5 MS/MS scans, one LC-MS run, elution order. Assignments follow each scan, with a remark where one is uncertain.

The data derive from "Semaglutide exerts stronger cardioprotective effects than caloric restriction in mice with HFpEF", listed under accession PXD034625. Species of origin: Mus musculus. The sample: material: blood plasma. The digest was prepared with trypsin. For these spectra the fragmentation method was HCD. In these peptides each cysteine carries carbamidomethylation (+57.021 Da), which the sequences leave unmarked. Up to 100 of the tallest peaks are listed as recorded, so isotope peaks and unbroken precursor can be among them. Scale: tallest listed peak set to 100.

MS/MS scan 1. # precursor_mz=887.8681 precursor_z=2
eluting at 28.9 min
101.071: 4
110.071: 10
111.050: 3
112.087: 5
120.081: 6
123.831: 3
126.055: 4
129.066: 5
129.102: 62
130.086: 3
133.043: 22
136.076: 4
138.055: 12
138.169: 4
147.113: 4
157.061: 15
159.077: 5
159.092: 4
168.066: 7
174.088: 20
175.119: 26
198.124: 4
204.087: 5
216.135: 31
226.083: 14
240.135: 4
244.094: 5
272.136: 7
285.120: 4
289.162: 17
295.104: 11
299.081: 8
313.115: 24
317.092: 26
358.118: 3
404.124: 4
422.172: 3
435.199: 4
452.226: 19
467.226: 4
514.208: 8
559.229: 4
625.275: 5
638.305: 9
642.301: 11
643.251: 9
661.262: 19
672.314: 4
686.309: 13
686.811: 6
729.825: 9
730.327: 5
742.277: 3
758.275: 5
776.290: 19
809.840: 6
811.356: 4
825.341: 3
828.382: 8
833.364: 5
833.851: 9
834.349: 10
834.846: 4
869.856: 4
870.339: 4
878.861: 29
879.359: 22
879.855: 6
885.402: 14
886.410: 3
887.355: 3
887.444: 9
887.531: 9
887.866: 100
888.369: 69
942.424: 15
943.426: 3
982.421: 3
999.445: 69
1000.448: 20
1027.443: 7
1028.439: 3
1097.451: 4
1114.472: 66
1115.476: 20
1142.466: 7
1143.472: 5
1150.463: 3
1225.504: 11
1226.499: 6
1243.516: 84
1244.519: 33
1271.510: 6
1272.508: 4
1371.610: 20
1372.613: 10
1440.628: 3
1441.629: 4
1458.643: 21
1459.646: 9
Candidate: QCSKEDGGGW[Dioxidation]WYNR
Certainty: 80%
Precursor neutral mass: 1773.722 Da
Assignments:
101.071	a1
112.087	imm(R-NH3)
133.043	imm(C(cam))
136.076	imm(Y)
159.092	imm(W)
175.119	y1
272.136	y2-NH3
289.162	y2
358.118	b3-H2O
435.199	y3-NH3
452.226	y3
638.305	y4
878.861	prec-H2O 2+
879.359	prec-H2O 2+ isotope
879.855	prec-H2O 2+ 2nd isotope
887.866	prec 2+
888.369	prec 2+ isotope
1027.443	y8
1028.439	y8 isotope
1142.466	y9
1143.472	y9 isotope
1271.510	y10
1272.508	y10 isotope

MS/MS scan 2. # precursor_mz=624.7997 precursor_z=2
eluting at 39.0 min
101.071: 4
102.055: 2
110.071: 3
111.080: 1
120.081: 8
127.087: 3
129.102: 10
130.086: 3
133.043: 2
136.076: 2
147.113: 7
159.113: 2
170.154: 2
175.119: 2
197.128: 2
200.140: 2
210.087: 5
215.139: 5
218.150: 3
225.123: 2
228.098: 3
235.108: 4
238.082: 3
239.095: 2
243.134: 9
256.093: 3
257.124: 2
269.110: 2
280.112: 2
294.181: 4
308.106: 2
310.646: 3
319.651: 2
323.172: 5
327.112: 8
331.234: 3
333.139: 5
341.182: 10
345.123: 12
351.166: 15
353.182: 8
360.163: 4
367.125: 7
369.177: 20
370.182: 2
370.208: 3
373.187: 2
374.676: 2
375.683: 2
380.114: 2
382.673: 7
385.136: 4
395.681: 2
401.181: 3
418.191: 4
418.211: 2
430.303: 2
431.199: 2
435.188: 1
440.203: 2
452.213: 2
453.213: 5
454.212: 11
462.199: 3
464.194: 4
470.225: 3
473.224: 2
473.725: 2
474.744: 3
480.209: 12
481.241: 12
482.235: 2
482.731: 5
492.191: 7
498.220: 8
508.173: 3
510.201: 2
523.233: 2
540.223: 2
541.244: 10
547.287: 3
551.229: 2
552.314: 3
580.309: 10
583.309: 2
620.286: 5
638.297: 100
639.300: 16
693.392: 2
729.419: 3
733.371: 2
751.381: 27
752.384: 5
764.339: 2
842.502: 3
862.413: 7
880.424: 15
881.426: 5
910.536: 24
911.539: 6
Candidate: D[Dehydrated]GTIEIPSCFK
Certainty: 60%
Other possibilities: DGT[Dehydrated]IEIPSCFK, 25%
Precursor neutral mass: 1247.585 Da
Assignments (top candidate):
102.055	imm(E)
120.081	imm(F)
129.102	y1-H2O
130.086	y1-NH3
133.043	imm(C(cam))
147.113	y1
197.128	internal TI-H2O
215.139	internal TI
225.123	internal IE-H2O
228.098	a3
238.082	b3-H2O
243.134	internal IE
256.093	b3
280.112	internal CF-CO
294.181	y2
308.106	internal CF
310.646	y5-H2O 2+
319.651	y5 2+
327.112	internal PSC-H2O
341.182	a4
345.123	internal PSC
351.166	b4-H2O
369.177	b4
370.182	b4 isotope
454.212	y3
470.225	a5
480.209	b5-H2O
492.191	internal PSCF
498.220	b5
523.233	y4-H2O
541.244	y4
620.286	y5-H2O
638.297	y5
639.300	y5 isotope
733.371	y6-H2O
751.381	y6
752.384	y6 isotope
862.413	y7-H2O
880.424	y7
881.426	y7 isotope

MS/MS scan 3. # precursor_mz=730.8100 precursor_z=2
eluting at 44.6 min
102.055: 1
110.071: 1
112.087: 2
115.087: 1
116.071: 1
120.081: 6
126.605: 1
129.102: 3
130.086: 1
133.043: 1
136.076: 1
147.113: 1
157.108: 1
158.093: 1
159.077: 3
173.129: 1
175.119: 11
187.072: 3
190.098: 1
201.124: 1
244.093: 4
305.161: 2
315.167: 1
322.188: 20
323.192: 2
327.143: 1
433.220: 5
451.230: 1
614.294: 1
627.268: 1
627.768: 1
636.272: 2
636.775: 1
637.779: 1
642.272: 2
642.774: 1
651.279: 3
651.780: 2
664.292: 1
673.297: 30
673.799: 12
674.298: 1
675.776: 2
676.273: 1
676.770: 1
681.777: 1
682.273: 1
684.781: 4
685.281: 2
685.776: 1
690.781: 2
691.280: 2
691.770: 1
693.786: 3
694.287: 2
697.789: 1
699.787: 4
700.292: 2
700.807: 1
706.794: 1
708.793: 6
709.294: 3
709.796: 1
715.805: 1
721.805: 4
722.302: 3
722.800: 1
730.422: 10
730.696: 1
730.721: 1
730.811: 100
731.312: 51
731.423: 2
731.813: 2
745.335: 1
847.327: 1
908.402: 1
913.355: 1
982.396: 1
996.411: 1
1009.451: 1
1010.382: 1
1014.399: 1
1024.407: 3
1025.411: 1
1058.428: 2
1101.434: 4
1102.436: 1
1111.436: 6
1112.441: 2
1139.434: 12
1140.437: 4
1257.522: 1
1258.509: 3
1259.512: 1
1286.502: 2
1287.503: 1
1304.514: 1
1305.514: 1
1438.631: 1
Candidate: no reliable match
Precursor neutral mass: 1459.605 Da

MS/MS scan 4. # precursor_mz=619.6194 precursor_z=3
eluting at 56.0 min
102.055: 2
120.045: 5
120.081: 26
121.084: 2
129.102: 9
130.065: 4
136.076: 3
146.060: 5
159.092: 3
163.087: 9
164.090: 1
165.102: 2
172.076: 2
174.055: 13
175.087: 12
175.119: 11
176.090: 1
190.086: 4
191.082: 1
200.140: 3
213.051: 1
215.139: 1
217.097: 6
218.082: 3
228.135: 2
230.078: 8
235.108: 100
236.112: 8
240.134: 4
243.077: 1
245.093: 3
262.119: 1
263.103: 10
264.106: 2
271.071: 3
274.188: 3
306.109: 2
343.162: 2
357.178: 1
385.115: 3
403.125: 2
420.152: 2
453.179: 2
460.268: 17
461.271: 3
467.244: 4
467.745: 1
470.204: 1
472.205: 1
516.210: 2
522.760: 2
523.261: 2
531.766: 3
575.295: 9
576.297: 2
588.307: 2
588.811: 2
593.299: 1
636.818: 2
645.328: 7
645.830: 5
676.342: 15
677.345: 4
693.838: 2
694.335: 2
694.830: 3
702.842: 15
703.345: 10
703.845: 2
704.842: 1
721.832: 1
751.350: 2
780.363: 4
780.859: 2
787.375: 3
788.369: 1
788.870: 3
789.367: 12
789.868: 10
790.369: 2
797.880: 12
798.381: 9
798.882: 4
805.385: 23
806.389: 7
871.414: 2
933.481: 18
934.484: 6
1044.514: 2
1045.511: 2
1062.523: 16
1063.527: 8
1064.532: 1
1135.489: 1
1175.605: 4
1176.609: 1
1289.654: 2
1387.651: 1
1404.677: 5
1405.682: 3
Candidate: DFW[Trp->Kynurenin]DNLEKETDWVR
Certainty: 90%
Modified residues: oxidation to kynurenine on W3 | Precursor neutral mass: 1855.836 Da
Assignments:
102.055	imm(E)
120.081	imm(F)
121.084	imm(F) isotope
159.092	imm(W)
175.119	y1
200.140	internal NL-CO
228.135	internal NL
230.078	internal DN
235.108	a2
236.112	a2 isotope
245.093	b2-H2O
263.103	b2
264.106	b2 isotope
274.188	y2
306.109	internal W[Trp->Kynurenin]D
343.162	internal DNL
357.178	internal NLE
420.152	internal W[Trp->Kynurenin]DN
453.179	b3
460.268	y3
461.271	y3 isotope
467.244	y7 2+
467.745	y7 2+ isotope
472.205	internal DNLE
522.760	y8-H2O 2+
523.261	y8-H2O 2+ isotope
531.766	y8 2+
575.295	y4
576.297	y4 isotope
588.307	y9 2+
588.811	y9 2+ isotope
636.818	y10-NH3 2+
645.328	y10 2+
645.830	y10 2+ isotope
676.342	y5
677.345	y5 isotope
693.838	y11-H2O 2+
694.335	y11-NH3 2+
702.842	y11 2+
703.345	y11 2+ isotope
703.845	y11 2+ 2nd isotope
787.375	y6-H2O
788.870	y12-H2O 2+
789.367	y12-NH3 2+
789.868	y12-NH3 2+ isotope
790.369	y12-NH3 2+ 2nd isotope
797.880	y12 2+
798.381	y12 2+ isotope
798.882	y12 2+ 2nd isotope
805.385	y6
806.389	y6 isotope
871.414	y13 2+
933.481	y7
934.484	y7 isotope
1044.514	y8-H2O
1045.511	y8-H2O isotope
1062.523	y8
1063.527	y8 isotope
1064.532	y8 2nd isotope
1175.605	y9
1176.609	y9 isotope
1289.654	y10
1387.651	y11-NH3
1404.677	y11
1405.682	y11 isotope

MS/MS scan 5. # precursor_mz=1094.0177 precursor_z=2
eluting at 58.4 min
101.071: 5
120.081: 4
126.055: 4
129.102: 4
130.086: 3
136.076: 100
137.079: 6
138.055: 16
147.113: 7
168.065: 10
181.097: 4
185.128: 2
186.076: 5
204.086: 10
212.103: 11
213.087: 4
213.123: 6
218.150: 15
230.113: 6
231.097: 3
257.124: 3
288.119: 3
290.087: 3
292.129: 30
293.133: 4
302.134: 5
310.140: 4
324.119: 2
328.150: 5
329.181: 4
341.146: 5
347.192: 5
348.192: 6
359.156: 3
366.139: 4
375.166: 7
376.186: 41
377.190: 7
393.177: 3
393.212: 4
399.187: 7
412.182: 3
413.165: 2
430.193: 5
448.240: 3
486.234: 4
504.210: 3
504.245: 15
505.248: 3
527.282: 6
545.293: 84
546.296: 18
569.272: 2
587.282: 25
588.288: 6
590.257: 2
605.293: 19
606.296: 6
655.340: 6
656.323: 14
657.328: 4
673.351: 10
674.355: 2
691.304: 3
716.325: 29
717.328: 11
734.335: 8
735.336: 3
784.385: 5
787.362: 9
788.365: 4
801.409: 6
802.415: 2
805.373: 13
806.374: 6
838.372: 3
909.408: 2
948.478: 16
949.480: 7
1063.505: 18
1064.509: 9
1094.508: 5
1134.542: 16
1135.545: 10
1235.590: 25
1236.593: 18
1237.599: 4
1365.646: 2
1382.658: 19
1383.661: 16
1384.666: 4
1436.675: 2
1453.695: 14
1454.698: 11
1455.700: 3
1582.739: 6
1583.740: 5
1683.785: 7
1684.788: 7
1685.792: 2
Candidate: [Formyl]-ALYQTEAFTADFQQPTEAK
Certainty: 85%
Modified residues: formylation on the N-terminus | Precursor neutral mass: 2186.021 Da
Assignments:
101.071	imm(Q)
120.081	imm(F)
129.102	y1-H2O
130.086	y1-NH3
136.076	imm(Y)
137.079	imm(Y) isotope
147.113	y1
185.128	a2
212.103	internal QT-H2O
213.087	internal TE-H2O
213.123	b2
218.150	y2
230.113	internal QT
231.097	internal TE
257.124	internal QQ
288.119	internal TAD
292.129	internal YQ
293.133	internal YQ isotope
302.134	internal TEA
310.140	internal PTE-H2O
328.150	internal PTE
329.181	y3-H2O
341.146	internal QTE-H2O
347.192	y3
348.192	a3
359.156	internal QTE
375.166	internal YQT-H2O
376.186	b3
377.190	b3 isotope
393.177	internal YQT
399.187	internal PTEA
430.193	internal QTEA
448.240	y4
486.234	b4-H2O
504.245	b4
505.248	b4 isotope
527.282	y5-H2O
545.293	y5
546.296	y5 isotope
587.282	b5-H2O
588.288	b5-H2O isotope
605.293	b5
606.296	b5 isotope
655.340	y6-H2O
656.323	y6-NH3
657.328	y6-NH3 isotope
673.351	y6
674.355	y6 isotope
716.325	b6-H2O
717.328	b6-H2O isotope
734.335	b6
735.336	b6 isotope
784.385	y7-NH3
787.362	b7-H2O
788.365	b7-H2O isotope
801.409	y7
802.415	y7 isotope
805.373	b7
806.374	b7 isotope
948.478	y8
949.480	y8 isotope
1063.505	y9
1064.509	y9 isotope
1134.542	y10
1135.545	y10 isotope
1235.590	y11
1236.593	y11 isotope
1237.599	y11 2nd isotope
1382.658	y12
1383.661	y12 isotope
1384.666	y12 2nd isotope
1436.675	y13-NH3
1453.695	y13
1454.698	y13 isotope
1455.700	y13 2nd isotope
1582.739	y14
1583.740	y14 isotope
1683.785	y15
1684.788	y15 isotope
1685.792	y15 2nd isotope